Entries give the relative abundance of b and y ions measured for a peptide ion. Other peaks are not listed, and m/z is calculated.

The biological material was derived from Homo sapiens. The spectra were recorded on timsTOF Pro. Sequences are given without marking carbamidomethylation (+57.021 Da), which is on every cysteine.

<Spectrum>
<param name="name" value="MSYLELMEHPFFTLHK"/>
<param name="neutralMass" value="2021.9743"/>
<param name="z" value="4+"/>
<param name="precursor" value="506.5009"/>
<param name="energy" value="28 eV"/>
<mass>284.1717 382.1431 397.2558 445.2502 495.2272 498.3035 513.7796 643.8212 645.3719 700.3632 764.8845 792.4403 889.4930 1026.5520 1155.5946 1399.7191</mass>
<I>405 573 594 538 238 999 203 880 245 915 636 580 349 440 433 391</I>
<ion>"y2" "b3" "y3" "y7 2+" "b4" "y4" "y8 2+" "y10 2+" "y5" "y11 2+" "y12 2+" "y6" "y7" "y8" "y9" "y11"</ion>
</Spectrum>

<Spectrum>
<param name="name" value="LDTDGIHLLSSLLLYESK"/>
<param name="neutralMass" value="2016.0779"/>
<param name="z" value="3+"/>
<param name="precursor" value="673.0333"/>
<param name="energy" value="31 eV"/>
<mass>376.6823 526.2507 576.7984 639.3348 701.9006 752.3574 752.4189 786.9534 844.4669 865.4414 952.5042</mass>
<I>579 596 917 619 999 614 409 380 654 952 356</I>
<ion>"b7 2+" "y4" "b11 2+" "y5" "y12 2+" "b7" "y6" "y14 2+" "y15 2+" "b8" "y17 2+"</ion>
</Spectrum>

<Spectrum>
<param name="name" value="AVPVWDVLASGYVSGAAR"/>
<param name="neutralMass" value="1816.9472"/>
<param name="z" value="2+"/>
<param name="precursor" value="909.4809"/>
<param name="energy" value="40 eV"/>
<mass>367.2340 461.2467 560.3151 668.3402 723.3784 767.4086 780.3999 867.4319 880.4927 938.4690 951.5298 1051.5531 1150.6215 1265.6484</mass>
<I>672 876 639 991 549 467 999 704 802 590 74 712 319 434</I>
<ion>"b4" "y5" "y6" "b6" "y7" "b7" "y8" "y9" "b8" "y10" "b9" "y11" "y12" "y13"</ion>
</Spectrum>

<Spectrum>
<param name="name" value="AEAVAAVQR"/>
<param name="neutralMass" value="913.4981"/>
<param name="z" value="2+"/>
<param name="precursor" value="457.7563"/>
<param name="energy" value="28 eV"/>
<mass>473.2831 544.3202 643.3886 714.4257 843.4683</mass>
<I>232 999 172 112 220</I>
<ion>"y4" "y5" "y6" "y7" "y8"</ion>
</Spectrum>

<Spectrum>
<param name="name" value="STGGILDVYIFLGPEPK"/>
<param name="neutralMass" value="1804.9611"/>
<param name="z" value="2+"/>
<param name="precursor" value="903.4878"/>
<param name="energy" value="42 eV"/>
<mass>303.1299 416.2140 470.2609 527.2824 529.2980 640.3665 644.3250 743.3934 787.4349 900.5189 906.4567 1063.5823 1162.6506 1277.6776 1279.6932 1390.7617 1659.8628</mass>
<I>285 649 999 324 480 655 688 435 435 402 234 143 370 642 188 175 376</I>
<ion>"b4" "b5" "y4" "y5" "b6" "y6" "b7" "b8" "y7" "y8" "b9" "y9" "y10" "y11" "b12" "y12" "b16"</ion>
</Spectrum>

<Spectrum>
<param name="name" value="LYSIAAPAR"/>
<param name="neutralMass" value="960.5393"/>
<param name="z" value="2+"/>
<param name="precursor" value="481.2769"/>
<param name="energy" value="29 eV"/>
<mass>277.1547 343.2088 414.2459 485.2831 598.3671 685.3992 848.4625</mass>
<I>546 320 68 169 338 999 83</I>
<ion>"b2" "y3" "y4" "y5" "y6" "y7" "y8"</ion>
</Spectrum>

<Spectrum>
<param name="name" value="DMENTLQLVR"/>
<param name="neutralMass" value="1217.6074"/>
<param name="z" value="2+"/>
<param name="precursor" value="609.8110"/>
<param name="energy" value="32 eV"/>
<mass>247.0747 515.3300 591.2079 628.4141 729.4617 843.5047 972.5472</mass>
<I>649 422 489 350 999 371 376</I>
<ion>"b2" "y4" "b5" "y5" "y6" "y7" "y8"</ion>
</Spectrum>

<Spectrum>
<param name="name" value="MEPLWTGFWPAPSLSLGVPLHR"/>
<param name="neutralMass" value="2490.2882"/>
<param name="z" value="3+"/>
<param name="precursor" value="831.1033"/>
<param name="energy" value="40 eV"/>
<mass>261.0904 358.1431 471.2272 522.3147 539.8220 588.3484 621.3831 657.3065 672.3933 678.4045 758.3542 765.4330 791.4886 815.3756 838.9672 878.5207 918.0018 962.4440 991.6047 1011.0414 1078.6367 1116.1099 1148.5233 1175.6896 1246.7267 1316.6133 1343.7794</mass>
<I>500 617 178 841 556 764 290 280 918 739 173 999 479 301 484 540 545 454 260 433 403 398 138 678 500 46 56</I>
<ion>"b2" "b3" "b4" "y4" "y10 2+" "y11 2+" "y5" "b5" "y13 2+" "y6" "b6" "y14 2+" "y7" "b7" "y15 2+" "y8" "y17 2+" "b8" "y9" "y18 2+" "y10" "y20 2+" "b9" "y11" "y12" "b11" "y13"</ion>
</Spectrum>

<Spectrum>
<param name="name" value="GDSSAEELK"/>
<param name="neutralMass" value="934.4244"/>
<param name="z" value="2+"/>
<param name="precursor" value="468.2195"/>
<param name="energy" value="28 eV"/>
<mass>260.1969 389.2395 418.1569 518.2820 589.3192 676.3512 763.3832 789.3261</mass>
<I>354 441 360 511 302 999 929 470</I>
<ion>"y2" "y3" "b5" "y4" "y5" "y6" "y7" "b8"</ion>
</Spectrum>

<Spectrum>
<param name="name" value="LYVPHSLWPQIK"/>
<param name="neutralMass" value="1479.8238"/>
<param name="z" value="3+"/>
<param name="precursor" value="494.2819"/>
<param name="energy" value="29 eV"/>
<mass>388.2554 485.3082 504.7849 553.3113 671.3875 784.4716 871.5036 1008.5625 1105.6152</mass>
<I>596 490 583 999 62 323 924 620 478</I>
<ion>"y3" "y4" "y8 2+" "y9 2+" "y5" "y6" "y7" "y8" "y9"</ion>
</Spectrum>

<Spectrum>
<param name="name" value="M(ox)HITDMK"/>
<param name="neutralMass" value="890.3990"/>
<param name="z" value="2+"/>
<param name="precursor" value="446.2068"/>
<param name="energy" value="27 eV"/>
<mass>278.1533 285.1016 393.1802 398.1856 607.3120 614.2603 744.3709</mass>
<I>458 481 999 706 503 458 413</I>
<ion>"y2" "b2" "y3" "b3" "y5" "b5" "y6"</ion>
</Spectrum>

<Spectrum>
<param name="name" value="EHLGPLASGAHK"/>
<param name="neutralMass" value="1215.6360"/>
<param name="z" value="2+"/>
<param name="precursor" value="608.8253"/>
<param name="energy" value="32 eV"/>
<mass>437.2143 570.2994 683.3835 780.4363 837.4577 950.5418</mass>
<I>669 906 576 999 948 567</I>
<ion>"b4" "y6" "y7" "y8" "y9" "y10"</ion>
</Spectrum>